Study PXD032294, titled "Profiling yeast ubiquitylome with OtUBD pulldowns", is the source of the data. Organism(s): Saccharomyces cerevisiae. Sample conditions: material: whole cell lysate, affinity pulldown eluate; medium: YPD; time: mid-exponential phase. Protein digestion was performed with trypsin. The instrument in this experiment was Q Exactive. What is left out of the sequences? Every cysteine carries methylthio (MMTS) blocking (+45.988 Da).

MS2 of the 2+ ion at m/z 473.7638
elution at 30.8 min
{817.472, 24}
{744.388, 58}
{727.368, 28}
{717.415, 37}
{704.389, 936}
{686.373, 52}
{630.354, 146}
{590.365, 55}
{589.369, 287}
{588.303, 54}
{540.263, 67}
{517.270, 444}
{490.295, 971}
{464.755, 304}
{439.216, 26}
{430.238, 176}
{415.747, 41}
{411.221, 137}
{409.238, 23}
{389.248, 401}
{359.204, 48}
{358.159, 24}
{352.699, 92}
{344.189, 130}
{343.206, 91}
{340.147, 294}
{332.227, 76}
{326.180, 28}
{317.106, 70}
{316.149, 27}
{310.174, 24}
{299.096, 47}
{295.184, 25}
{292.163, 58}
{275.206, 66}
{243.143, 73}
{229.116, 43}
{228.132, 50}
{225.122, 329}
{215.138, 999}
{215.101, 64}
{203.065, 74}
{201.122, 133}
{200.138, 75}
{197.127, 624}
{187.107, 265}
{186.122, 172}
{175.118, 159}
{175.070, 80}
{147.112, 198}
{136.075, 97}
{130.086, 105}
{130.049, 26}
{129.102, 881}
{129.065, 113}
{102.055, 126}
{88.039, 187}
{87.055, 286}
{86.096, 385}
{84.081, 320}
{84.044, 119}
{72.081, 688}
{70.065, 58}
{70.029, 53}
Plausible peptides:
- EIDVTGGKK - 99%
Calculated monoisotopic mass: 945.5131 Da
Error: -0.1 ppm
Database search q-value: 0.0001
Precursor neutral mass: 945.513 Da
Order not shown by the fragments: none
Matched peaks:
{817.472, 24} <y8+>
{744.388, 58} <n/a>
{727.368, 28} <n/a>
{717.415, 37} <n/a>
{704.389, 936} <y7+>
{686.373, 52} <y7-H2O+>
{630.354, 146} <n/a>
{590.365, 55} <n/a>
{589.369, 287} <n/a>
{588.303, 54} <n/a>
{540.263, 67} <b5-H2O+>
{517.270, 444} <n/a>
{490.295, 971} <y5+>
{464.755, 304} <precursor-H2O++>
{439.216, 26} <b4-H2O+>
{430.238, 176} <n/a>
{415.747, 41} <n/a>
{411.221, 137} <n/a>
{409.238, 23} <y8++>
{389.248, 401} <y4+>
{359.204, 48} <n/a>
{358.159, 24} <b3+>
{352.699, 92} <y7++>
{344.189, 130} <internal TGGK>
{343.206, 91} <n/a>
{340.147, 294} <b3-H2O+>
{332.227, 76} <y3+>
{326.180, 28} <n/a>
{317.106, 70} <n/a>
{316.149, 27} <internal DVT>
{310.174, 24} <n/a>
{299.096, 47} <n/a>
{295.184, 25} <y6++>
{292.163, 58} <n/a>
{275.206, 66} <y2+>
{243.143, 73} <internal GGK>
{229.116, 43} <internal ID>
{228.132, 50} <n/a>
{225.122, 329} <b2-H2O+>
{215.138, 999} <a2+>
{215.101, 64} <internal DV>
{203.065, 74} <n/a>
{201.122, 133} <internal VT>
{200.138, 75} <n/a>
{197.127, 624} <n/a>
{187.107, 265} <internal DV-CO>
{186.122, 172} <internal GK>
{175.118, 159} <n/a>
{175.070, 80} <n/a>
{147.112, 198} <y1+>
{136.075, 97} <n/a>
{130.086, 105} <y1-NH3+>
{130.049, 26} <n/a>
{129.102, 881} <y1-H2O+>
{129.065, 113} <n/a>
{102.055, 126} <a1+>
{88.039, 187} <imm D>
{87.055, 286} <n/a>
{86.096, 385} <imm L/I>
{84.081, 320} <imm K-NH3>
{84.044, 119} <imm E-H2O>
{72.081, 688} <imm V>
{70.065, 58} <n/a>
{70.029, 53} <n/a>